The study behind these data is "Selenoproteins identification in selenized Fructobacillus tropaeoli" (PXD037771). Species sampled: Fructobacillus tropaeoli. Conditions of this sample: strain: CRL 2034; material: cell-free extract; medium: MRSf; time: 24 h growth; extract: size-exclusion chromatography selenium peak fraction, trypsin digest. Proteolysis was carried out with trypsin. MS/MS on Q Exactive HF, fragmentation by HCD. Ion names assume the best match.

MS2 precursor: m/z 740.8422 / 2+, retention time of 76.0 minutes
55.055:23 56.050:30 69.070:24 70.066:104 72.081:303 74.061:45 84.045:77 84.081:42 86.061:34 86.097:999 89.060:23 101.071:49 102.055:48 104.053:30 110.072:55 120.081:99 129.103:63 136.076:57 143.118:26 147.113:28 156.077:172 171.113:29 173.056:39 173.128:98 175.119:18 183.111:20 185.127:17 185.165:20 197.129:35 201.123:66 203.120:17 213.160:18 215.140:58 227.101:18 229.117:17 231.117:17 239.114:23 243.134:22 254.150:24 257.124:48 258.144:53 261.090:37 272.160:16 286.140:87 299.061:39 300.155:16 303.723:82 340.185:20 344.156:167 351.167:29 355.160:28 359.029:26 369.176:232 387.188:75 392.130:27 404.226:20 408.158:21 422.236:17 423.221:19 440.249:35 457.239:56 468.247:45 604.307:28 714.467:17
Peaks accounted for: immonium V at 72.081 | immonium T at 74.061 | immonium E-H2O at 84.045 | immonium L/I at 86.097 | immonium E at 102.055 | immonium M at 104.053 | immonium H at 110.072 | immonium F at 120.081 | int GL-CO at 143.118 | y1 at 156.077 | int GL at 171.113 | b2 at 173.056 | int TV-CO at 173.128 | int TV-H2O at 183.111 | int LT-H2O at 197.129 | int TV at 201.123 | int VM-CO at 203.120 | int LT at 215.140 | int VM at 231.117 | y2-H2O at 239.114 | int GLT-H2O at 254.150 | y2 at 257.124 | a3 at 258.144 | int ME at 261.090 | int GLT at 272.160 | b3 at 286.140 | y3 at 344.156 | b4-H2O at 369.176 | b4 at 387.188 | int MEM at 392.130 | int EMF at 408.158 | y4 at 457.239 | b5-H2O at 468.247 | y5 at 604.307
Sequence: DGLTVMEMFISTH 99%
Formula: C64H101N15O21S2 | Backbone bonds with an ion: 8 of 12 | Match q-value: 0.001 | Taxon: Fructobacillus tropaeoli | Termini: one end was not made by the enzyme | Residues whose order the peaks leave open: D1-G2, V5-M8